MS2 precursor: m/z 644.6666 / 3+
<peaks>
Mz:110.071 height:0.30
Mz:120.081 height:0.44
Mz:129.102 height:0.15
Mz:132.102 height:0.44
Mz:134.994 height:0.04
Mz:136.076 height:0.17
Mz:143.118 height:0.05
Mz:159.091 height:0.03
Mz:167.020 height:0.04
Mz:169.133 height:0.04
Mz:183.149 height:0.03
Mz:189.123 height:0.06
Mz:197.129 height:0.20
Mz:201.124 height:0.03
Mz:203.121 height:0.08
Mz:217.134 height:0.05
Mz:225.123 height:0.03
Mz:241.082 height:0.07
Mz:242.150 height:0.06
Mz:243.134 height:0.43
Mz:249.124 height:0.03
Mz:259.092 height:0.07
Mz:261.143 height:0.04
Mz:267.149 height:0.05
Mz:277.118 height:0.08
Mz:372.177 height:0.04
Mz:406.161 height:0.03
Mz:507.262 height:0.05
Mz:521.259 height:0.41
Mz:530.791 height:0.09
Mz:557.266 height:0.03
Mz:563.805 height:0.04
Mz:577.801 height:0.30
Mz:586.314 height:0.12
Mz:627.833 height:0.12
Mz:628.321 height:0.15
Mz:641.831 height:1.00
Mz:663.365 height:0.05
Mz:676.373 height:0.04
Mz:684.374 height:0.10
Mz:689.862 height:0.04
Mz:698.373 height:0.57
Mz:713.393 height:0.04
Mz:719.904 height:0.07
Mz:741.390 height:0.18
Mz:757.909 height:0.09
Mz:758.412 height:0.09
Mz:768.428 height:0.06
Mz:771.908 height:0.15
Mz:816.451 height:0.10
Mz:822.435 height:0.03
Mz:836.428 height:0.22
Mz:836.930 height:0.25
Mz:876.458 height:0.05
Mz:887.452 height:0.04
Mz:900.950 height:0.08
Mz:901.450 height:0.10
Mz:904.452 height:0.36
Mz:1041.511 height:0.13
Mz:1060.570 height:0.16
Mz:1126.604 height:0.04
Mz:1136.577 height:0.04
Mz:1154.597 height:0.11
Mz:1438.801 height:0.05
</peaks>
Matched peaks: 132.102 y1, 261.143 y2, 557.266 b5, 741.390 b7, 904.452 b8, 1041.511 b9, 521.259 b9^2+, 1154.597 b10, 577.801 b10^2+, 641.831 b11^2+, 698.373 b12^2+, 771.908 b13^2+, 836.428 b14^2+, 900.950 b15^2+, 243.134 y2-H2O, 372.177 y3-H2O, 1136.577 b10-H2O, 689.862 b12-NH3^2+, 713.393 a7, 876.458 a8, 1126.604 a10, 241.082 internal-EE-H2O, 242.150 internal-LQ, 249.124 internal-FE-CO, 259.092 internal-EE, 277.118 internal-FE, 406.161 internal-FEE, 110.071 H immonium, 120.081 F immonium, 136.076 Y immonium, 836.930 b14^2+ M+1, 901.450 b15^2+ M+1
Possible peptides:
  REAEAAIYHLQLFEEL (high)
Elemental formula: C88H134N22O27
Calculated monoisotopic mass: 1930.9789 Da
Error: -0.5 ppm
Intensity explained: 73%
Backbone bonds with an ion: 10 of 15
Taxon: Homo sapiens

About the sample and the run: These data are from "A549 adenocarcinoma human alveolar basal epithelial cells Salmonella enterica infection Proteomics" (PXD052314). Species in the dataset: Escherichia coli and Homo sapiens. Experimental condition: strain: A549; material: cells. The spectra come from peptides that were not subjected to protease digestion. MS/MS on Orbitrap Exploris 480, fragmentation by HCD.